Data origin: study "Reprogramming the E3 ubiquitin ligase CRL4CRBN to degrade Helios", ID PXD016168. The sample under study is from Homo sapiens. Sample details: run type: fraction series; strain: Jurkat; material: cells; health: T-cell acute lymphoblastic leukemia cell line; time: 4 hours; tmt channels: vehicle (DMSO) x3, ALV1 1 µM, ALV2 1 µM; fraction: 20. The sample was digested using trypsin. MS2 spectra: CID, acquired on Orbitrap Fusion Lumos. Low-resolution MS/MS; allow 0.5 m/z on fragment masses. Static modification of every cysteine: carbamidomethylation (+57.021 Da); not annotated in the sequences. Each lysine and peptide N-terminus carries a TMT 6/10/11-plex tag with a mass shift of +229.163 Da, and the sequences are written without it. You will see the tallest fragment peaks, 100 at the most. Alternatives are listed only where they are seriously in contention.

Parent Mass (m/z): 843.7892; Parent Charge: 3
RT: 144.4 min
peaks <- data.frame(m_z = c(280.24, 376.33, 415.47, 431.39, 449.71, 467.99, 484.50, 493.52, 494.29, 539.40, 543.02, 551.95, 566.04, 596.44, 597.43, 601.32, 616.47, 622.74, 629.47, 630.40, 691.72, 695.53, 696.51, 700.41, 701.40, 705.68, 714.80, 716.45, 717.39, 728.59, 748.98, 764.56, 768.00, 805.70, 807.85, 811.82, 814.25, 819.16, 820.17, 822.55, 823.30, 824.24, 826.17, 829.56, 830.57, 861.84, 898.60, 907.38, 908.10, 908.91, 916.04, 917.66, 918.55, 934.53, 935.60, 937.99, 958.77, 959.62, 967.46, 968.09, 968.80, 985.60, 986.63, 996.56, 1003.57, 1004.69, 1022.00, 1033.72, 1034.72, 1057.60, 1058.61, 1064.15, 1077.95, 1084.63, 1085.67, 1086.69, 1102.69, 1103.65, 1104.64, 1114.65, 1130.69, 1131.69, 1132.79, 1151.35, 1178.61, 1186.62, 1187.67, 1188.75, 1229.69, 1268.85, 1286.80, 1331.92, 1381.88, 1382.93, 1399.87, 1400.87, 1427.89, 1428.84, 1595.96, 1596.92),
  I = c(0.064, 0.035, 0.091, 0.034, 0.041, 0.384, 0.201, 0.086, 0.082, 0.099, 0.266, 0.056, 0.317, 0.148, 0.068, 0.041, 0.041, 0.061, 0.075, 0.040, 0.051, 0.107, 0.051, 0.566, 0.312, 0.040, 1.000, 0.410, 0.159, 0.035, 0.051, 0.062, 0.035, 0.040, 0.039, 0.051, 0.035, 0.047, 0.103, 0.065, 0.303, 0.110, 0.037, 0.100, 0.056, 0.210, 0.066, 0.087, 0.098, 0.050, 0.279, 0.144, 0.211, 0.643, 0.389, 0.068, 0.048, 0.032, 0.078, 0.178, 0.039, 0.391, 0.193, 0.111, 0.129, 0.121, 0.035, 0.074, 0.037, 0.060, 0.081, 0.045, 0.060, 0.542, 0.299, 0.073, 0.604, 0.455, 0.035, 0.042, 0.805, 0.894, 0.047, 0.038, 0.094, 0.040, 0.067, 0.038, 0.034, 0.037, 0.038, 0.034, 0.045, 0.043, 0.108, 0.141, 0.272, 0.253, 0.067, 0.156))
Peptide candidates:
- EEIDLSSVPSLPVPHPAQTQR (firm)
Share of listed intensity explained: 59% | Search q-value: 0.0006 | From protein: Nuclear factor of activated T-cells, cytoplasmic 3 (NFATC3, Q12968) | Location: 708-728 | Species: Homo sapiens
Peak assignments: {"415.47": "y_11+++ or b_5++", "467.99": "y_8++", "566.04": "y_10++", "601.32": "b_3", "700.41": "y_6", "701.40": "y_6 M+1", "714.80": "y_13++", "716.45": "b_4", "717.39": "b_4 M+1", "748.98": "b_12++", "829.56": "b_5", "830.57": "b_5 M+1", "934.53": "y_8", "935.60": "y_8 M+1", "985.60": "b_7-H2O", "986.63": "b_7-H2O M+1", "1003.57": "b_7", "1033.72": "y_9", "1034.72": "y_9 M+1", "1084.63": "b_8-H2O", "1085.67": "b_8-H2O M+1", "1102.69": "b_8", "1103.65": "b_8 M+1", "1130.69": "y_10", "1178.61": "b_20++", "1286.80": "b_10", "1399.87": "b_11", "1427.89": "y_13", "1428.84": "y_13 M+1", "1595.96": "b_13", "1596.92": "y_15-NH3"}